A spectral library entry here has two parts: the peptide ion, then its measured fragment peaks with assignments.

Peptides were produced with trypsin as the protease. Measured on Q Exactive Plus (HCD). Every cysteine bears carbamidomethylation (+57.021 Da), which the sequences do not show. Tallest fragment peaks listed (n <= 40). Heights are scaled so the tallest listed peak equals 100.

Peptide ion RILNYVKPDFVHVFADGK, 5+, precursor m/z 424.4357
    [925.582,18]
    [773.518,17]
    [773.377,19]
    [757.490,13]
    [742.423,12] "b6-NH3"
    [733.399,13] "b12-NH3 2+"
    [695.349,12] "int(PDFVHV)"
    [665.374,13] "b11-NH3 2+ isotope"
    [664.869,11] "b11-NH3 2+"
    [644.409,28]
    [636.329,17] "y6"
    [616.305,34] "y11 2+"
    [587.315,17]
    [545.339,38]
    [537.263,28] "y5"
    [497.316,34] "b4"
    [489.267,13]
    [463.293,16]
    [416.297,16]
    [390.195,15] "y4"
    [387.200,12] "y7 2+"
    [383.275,46] "b3"
    [360.154,22] "int(PDF)"
    [355.280,19] "a3"
    [319.160,36] "y3"
    [270.191,100] "b2"
    [250.117,11]
    [243.133,19]
    [242.197,56] "a2"
    [237.133,13] "int(VH)"
    [235.143,12]
    [215.138,37]
    [213.085,18] "int(PD)"
    [204.133,64] "y2"
    [186.122,11] "y2-H2O"
    [173.127,12]
    [169.133,17]
    [157.133,18]
    [157.108,27]
    [147.112,26] "y1"
Confidence: 99%